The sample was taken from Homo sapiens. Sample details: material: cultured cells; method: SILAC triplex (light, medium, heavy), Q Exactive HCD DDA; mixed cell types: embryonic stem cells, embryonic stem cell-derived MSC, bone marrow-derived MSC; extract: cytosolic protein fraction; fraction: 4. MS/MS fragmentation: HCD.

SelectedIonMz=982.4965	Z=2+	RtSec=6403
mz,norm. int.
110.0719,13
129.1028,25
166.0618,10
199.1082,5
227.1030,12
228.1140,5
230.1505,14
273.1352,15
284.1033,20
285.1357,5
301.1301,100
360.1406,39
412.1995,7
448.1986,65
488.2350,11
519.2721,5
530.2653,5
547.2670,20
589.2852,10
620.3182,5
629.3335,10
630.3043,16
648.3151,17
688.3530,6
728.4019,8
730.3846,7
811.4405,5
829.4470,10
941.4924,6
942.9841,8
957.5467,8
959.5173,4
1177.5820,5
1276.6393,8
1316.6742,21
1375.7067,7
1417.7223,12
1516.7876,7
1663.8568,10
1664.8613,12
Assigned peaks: y3 +PED 360.1406, y4 +K 488.2350, y5 +T 589.2852, y6 +V 688.3530, y12 1316.6742, y13 +T 1417.7223, y14 +V 1516.7876, y15 +F 1663.8568, b2 +YH 301.1301, b3 +F 448.1986, b4 +V 547.2670, b5 +T 648.3151, b10 1177.5820, b11 +V 1276.6393, b12 +V 1375.7067, b5-18 630.3043, b8-18 941.4924, a2 273.1352, a4 519.2721, a5 620.3182, TP internal 199.1082, PE internal 227.1030, TK internal 230.1505, HF internal 285.1357, PLTSM internal 530.2653, PLTSMV internal 629.3335, imm(H) 110.0719, y15 13C 1664.8613
ID: YHFVTPLTSMVVTKPED 99%
Mods: none
Formula: C90H138N20O27S
Calculated mass: 1962.9761 Da
Error: +1.2 ppm
Matched intensity: 80%
Backbone bonds with an ion: 9 of 16
Protein: Inter-alpha-trypsin inhibitor heavy chain H3 (ITIH3, Q06033)
Location: 592-608
Protein's organism: Homo sapiens
Precursor neutral mass: 1962.978 Da
Stretches of unproven order: Y1-H2, P6-M10, P15-D17